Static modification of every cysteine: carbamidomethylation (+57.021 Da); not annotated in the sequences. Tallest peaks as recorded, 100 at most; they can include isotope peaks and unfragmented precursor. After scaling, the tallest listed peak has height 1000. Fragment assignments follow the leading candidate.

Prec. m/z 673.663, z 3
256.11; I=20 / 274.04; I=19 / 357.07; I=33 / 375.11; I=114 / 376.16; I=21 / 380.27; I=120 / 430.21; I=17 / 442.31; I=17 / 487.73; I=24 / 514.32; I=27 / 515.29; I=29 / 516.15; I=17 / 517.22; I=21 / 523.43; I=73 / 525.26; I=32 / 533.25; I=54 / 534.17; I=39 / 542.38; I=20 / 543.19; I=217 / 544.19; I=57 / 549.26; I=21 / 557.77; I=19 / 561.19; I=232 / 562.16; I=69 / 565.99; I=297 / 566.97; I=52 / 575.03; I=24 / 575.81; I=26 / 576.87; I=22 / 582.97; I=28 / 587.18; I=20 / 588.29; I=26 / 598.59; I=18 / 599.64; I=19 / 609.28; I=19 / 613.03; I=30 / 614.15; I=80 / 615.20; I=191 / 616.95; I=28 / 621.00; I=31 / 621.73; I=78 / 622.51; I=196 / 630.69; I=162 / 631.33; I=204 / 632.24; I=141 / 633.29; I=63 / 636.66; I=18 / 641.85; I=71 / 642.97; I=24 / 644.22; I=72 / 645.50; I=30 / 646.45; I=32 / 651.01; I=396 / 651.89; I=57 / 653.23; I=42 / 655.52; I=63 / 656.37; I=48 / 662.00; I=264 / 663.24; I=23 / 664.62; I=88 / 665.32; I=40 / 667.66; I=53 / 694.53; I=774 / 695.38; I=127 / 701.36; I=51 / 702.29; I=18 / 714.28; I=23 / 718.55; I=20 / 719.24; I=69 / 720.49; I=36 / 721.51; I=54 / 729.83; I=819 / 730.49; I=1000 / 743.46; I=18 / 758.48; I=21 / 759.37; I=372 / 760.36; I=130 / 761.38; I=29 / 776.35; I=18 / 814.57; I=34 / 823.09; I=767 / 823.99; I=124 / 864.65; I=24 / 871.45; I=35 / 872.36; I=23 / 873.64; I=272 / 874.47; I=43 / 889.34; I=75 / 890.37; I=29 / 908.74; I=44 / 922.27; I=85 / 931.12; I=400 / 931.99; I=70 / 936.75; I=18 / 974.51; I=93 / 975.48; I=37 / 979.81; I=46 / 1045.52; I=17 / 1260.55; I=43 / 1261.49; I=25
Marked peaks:
759.37 → y7
380.27 → y7++
487.73 → y9++
565.99 → y10++
622.51 → y11++
651.01 → y12++
694.53 → y13++
729.83 → y14++
823.09 → y15++
873.64 → y16++
931.12 → y17++
274.04 → b3
375.11 → b4
561.19 → b5
719.24 → b7
889.34 → b9
1045.52 → b10
523.43 → b10++
1260.55 → b12
630.69 → b12++
517.22 → y5-NH3
256.11 → b3-H2O
357.07 → b4-H2O
543.19 → b5-H2O
615.20 → b6-NH3 or y17-H2O+++
974.51 → y9 or y18++
376.16 → b4 isotope
544.19 → b5-H2O isotope
562.16 → b5 isotope
760.36 → y7 isotope
890.37 → b9 isotope
1261.49 → b12 isotope
Best match: ASDTWASGIRSQPQGCLGK
Reliability: confident, 99%
Alternatives: none close
Modified residues: only the fixed ones | Intensity explained: 60% | Bonds covered: 10 of 18 | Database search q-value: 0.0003 | Precursor neutral mass: 2017.967 Da | Residues whose order the peaks leave open: A1-S2, S11-Q12, P13-K19

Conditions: The sample: run type: standard; material: synthetic tryptic peptide pool. Instrument: Orbitrap Fusion ETD; fragmentation: CID. MS2 resolution: low (0.5 m/z tolerance). No biological sample was used; the peptides were synthesised.